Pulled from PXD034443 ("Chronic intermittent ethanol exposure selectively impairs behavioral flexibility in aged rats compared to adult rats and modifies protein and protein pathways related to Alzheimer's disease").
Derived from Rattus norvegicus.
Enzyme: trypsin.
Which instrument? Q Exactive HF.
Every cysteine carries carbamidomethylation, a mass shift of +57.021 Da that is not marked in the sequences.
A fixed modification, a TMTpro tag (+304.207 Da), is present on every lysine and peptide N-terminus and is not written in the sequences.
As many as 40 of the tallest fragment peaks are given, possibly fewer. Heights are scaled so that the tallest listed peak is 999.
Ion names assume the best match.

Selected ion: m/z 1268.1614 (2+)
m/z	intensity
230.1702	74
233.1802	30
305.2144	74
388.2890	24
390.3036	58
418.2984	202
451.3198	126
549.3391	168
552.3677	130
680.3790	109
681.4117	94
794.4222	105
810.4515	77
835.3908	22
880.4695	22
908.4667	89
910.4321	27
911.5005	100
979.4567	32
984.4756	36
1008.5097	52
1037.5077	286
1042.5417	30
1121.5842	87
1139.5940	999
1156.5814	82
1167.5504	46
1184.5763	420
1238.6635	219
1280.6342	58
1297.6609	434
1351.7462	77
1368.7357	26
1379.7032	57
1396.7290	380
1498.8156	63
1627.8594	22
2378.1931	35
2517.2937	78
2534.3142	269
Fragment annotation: 451.3198 -> y1; 552.3677 -> y2; 681.4117 -> y3; 810.4515 -> y4; 911.5005 -> y5; 1042.5417 -> y6; 1139.5940 -> y7; 1238.6635 -> y8; 1351.7462 -> y9; 1498.8156 -> y10; 1627.8594 -> y11; 418.2984 -> b1; 549.3391 -> b2; 680.3790 -> b3; 794.4222 -> b4; 908.4667 -> b5; 1037.5077 -> b6; 1184.5763 -> b7; 1297.6609 -> b8; 1396.7290 -> b9; 1121.5842 -> y7-H2O; 1167.5504 -> b7-NH3; 1280.6342 -> b8-NH3; 1379.7032 -> b9-NH3; 390.3036 -> a1; 880.4695 -> a5; 1156.5814 -> a7; 1368.7357 -> a9; 305.2144 -> cleaved tag
Rank 1: LMMNNEFIVPMTEETK
Match confidence: 0.99
Modifications: only the fixed ones; Calculated mass: 2534.3080 Da; Intensity explained: 87%; Cleavages seen: 15 of 15; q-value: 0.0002; Observed mass: 2534.308 Da; Order taken from the database: none